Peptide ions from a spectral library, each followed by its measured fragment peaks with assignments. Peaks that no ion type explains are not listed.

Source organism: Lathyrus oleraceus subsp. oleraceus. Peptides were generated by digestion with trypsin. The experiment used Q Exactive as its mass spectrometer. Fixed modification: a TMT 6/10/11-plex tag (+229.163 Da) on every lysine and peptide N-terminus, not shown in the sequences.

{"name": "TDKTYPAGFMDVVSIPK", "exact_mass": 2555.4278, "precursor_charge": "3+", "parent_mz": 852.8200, "msms": [[120.081, 3, "Imm-F"], [136.076, 2, "Imm-Y"], [169.097, 2, "internal PA"], [187.108, 3, "internal VS"], [215.103, 2, "internal DV"], [226.119, 3, "internal PAG"], [230.170, 32, "intact tag"], [247.074, 2, "internal MD"], [331.218, 2, "b1"], [373.186, 2, "internal PAGF"], [376.276, 16, "y1"], [446.245, 13, "b2"], [473.329, 100, "y2"], [586.413, 5, "y3"], [619.254, 7, "internal PAGFMD"], [673.444, 10, "y4"], [772.514, 7, "y5"], [803.503, 8, "b3"], [871.583, 2, "y6"], [876.557, 8, "a4"], [886.536, 1, "b4-H2O"], [904.549, 16, "b4"], [1039.621, 34, "a5"], [1067.615, 44, "b5"], [1136.673, 2, "a6"], [1164.666, 6, "b6"], [1207.709, 8, "a7"], [1235.701, 20, "b7"], [1264.731, 2, "a8"], [1292.727, 34, "b8"], [1411.797, 22, "a9"], [1439.791, 20, "b9"], [1570.834, 5, "b10"], [1685.861, 89, "b11"], [1756.941, 2, "a12"], [1784.931, 6, "b12"]]}
P(correct): 0.99